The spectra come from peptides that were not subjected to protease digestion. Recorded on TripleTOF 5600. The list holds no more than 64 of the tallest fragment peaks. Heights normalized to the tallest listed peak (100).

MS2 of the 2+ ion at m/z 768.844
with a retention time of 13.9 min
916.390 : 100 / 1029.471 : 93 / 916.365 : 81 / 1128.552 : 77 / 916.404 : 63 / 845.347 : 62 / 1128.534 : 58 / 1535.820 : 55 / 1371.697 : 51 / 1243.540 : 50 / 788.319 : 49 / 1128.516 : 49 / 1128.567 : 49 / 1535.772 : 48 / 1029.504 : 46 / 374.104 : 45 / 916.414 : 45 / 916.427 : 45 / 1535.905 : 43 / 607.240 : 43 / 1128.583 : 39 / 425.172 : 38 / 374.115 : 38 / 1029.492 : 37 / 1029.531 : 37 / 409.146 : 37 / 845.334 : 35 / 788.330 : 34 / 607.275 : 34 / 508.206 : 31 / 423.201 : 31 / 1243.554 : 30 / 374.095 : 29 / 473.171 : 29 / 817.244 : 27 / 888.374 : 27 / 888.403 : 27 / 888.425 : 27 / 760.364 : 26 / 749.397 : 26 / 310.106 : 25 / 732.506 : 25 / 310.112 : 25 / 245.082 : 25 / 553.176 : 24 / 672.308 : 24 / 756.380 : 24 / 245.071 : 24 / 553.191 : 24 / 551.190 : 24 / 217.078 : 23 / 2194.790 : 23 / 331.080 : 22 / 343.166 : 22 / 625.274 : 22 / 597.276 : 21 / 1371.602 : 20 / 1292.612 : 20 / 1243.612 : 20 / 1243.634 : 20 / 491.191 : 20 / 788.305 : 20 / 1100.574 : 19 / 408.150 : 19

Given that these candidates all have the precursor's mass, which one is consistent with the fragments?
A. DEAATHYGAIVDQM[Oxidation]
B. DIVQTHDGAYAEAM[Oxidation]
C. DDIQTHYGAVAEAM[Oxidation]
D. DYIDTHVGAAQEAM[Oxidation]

Option A. b and y ions matched to peaks: 12 for A, 1 for B, 3 for C and 1 for D.

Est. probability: 99%
Ions assigned: a_2 at 217.078 | b_2 at 245.082 | int VDQ at 343.166 | y_3 at 409.146 | y_4-NH3 at 491.191 | y_4 at 508.206 | b_6-H2O at 607.240 | b_6 at 625.274 | b_7 at 788.319 | b_8 at 845.347 | b_9 at 916.390 | b_10 at 1029.471 | b_11 at 1128.534 | b_12 at 1243.554 | y_12 at 1292.612 | b_13 at 1371.602